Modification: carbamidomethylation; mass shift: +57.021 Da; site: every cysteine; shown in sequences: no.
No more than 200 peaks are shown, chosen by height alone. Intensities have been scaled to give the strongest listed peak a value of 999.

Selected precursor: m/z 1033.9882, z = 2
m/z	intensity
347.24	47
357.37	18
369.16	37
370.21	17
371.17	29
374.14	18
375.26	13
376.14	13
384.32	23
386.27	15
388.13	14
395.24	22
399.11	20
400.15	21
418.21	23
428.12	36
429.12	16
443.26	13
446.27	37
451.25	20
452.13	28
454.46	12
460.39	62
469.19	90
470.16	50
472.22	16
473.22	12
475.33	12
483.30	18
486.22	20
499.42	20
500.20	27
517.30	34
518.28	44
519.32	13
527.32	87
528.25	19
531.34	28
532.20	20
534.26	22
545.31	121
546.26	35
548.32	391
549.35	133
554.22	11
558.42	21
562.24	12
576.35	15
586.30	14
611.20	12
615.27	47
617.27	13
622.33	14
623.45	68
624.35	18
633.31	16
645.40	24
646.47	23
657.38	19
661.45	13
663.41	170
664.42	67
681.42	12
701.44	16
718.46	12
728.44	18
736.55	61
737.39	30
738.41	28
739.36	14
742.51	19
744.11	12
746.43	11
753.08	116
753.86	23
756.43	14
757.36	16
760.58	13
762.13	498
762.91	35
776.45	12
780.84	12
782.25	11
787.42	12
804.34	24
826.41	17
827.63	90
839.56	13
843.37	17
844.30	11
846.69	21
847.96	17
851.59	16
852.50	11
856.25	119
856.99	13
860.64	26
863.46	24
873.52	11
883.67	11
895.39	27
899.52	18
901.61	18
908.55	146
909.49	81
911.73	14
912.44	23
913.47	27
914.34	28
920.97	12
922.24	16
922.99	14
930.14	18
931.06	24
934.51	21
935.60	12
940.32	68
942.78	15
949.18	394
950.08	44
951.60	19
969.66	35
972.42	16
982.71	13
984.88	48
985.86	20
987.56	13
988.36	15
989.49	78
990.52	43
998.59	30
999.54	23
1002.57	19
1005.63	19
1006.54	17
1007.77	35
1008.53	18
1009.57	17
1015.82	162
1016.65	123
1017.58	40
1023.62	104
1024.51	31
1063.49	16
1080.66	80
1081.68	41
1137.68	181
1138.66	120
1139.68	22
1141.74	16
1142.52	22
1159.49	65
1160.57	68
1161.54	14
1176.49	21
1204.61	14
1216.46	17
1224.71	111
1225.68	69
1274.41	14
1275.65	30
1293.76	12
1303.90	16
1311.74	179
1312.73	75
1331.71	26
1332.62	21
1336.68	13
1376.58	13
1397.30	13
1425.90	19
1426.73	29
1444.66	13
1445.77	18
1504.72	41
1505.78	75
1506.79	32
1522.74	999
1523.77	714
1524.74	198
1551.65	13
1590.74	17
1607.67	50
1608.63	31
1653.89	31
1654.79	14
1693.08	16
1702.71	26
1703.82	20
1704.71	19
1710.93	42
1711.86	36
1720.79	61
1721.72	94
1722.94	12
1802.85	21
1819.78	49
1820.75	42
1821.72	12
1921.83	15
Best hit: VAGEGMPNSSGGN[+0.9840]GDLYIVTK (firm)
Mods: deamidation on N13 | Monoisotopic mass: 2065.9626 Da | Error: -0.4 ppm | Bond coverage: 14 of 20 | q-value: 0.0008 | From protein: Chaperone protein DNAJ, putative (Tb09.211.3680, Q38DE1) | Location: 347-367 | Taxon: Trypanosoma brucei | Observed mass: 2065.962 Da | Residues whose order the peaks leave open: V1-A2, G3-E4, P7-N8, G14-D15, V19-K21
Peak annotations: y3 at 347.24, y4 at 460.39, a6 at 517.30, b6-18 at 527.32, b6-18 isotope at 528.25, b6 at 545.31, b6 isotope at 546.26, y5 at 623.45, y6 at 736.55, y6 isotope at 737.39, y15-18(2+) at 753.08, y15(2+) at 762.13, y16(2+) at 827.63, y17(2+) at 856.25, y8 at 908.55, y8 isotope at 909.49, b10-18 at 912.44, b10-17 at 913.47, y19(2+) at 949.18, y9 at 1023.62, y9 isotope at 1024.51, y10 at 1080.66, y10 isotope at 1081.68, y11 at 1137.68, y11 isotope at 1138.66, b13-17 at 1142.52, b13 at 1159.49, y12 at 1224.71, y12 isotope at 1225.68, y13 at 1311.74, y13 isotope at 1312.73, b15 at 1331.71, b15 isotope at 1332.62, b16-18 at 1426.73, y15-18 at 1504.72, y15-17 at 1505.78, y15-17 isotope at 1506.79, y15 at 1522.74, y15 isotope at 1523.77, b17 at 1607.67, b17 isotope at 1608.63, y16 at 1653.89, y16 isotope at 1654.79, y17 at 1710.93, y17 isotope at 1711.86, b18 at 1720.79, b19-17 at 1802.85

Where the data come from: Biological source: Trypanosoma brucei brucei TREU927. Recorded for this sample: strain: TREU927; material: affinity-purified mitoribosomal small subunit assembly intermediate. The protein sample was treated with trypsin for digestion. Instrument = LTQ Orbitrap Elite. Low-resolution MS/MS; allow 0.5 m/z on fragment masses.